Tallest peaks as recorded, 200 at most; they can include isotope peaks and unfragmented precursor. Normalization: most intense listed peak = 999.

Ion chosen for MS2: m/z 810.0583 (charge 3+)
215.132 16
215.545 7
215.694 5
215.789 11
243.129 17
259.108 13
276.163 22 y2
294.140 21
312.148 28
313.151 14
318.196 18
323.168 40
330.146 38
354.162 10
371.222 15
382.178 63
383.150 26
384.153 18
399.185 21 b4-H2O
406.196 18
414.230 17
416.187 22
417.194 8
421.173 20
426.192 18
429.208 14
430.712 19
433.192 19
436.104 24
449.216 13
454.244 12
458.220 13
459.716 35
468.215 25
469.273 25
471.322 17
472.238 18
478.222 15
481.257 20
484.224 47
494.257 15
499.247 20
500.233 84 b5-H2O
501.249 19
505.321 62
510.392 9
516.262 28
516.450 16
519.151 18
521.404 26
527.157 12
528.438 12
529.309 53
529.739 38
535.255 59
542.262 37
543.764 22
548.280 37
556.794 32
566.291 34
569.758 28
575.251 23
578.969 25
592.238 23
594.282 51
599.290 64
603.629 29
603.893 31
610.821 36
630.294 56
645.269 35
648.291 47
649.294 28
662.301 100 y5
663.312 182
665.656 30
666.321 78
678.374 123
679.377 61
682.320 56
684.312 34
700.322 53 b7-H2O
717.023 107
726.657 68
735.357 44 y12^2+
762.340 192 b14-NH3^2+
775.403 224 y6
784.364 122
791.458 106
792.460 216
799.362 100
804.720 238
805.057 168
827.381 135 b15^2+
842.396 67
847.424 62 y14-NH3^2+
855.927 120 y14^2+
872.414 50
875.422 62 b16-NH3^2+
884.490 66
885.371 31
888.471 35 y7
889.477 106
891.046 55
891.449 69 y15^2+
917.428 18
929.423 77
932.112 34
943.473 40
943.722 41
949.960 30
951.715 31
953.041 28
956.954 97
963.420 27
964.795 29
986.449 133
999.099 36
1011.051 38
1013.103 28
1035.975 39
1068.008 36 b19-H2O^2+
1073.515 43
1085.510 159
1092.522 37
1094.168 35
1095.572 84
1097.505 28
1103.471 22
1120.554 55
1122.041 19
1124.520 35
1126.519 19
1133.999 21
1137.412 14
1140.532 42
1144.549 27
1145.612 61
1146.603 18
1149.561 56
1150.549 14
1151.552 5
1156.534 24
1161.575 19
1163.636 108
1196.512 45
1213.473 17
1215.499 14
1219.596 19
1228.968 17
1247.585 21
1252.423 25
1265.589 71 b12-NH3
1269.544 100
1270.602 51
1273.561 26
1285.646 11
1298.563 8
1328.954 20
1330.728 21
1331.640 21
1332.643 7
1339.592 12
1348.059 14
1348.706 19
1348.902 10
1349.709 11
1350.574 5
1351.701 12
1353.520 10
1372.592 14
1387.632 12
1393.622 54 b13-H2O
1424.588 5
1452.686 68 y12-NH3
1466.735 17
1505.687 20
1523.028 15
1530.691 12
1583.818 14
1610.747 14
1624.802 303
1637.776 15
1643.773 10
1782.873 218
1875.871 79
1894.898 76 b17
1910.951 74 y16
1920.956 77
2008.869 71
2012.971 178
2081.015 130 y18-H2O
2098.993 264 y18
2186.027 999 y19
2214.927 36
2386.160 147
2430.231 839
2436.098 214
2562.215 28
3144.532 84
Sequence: ELSSTEAQLHDAQ(deam)ELLQEETR
Probability: 0.40
Not ruled out: anything else 0.60

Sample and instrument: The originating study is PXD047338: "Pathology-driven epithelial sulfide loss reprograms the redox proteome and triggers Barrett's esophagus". The sample under study is from Homo sapiens. Recorded for this sample: material: esophageal biopsy. For digestion, trypsin was used. Spectra from timsTOF Pro 2.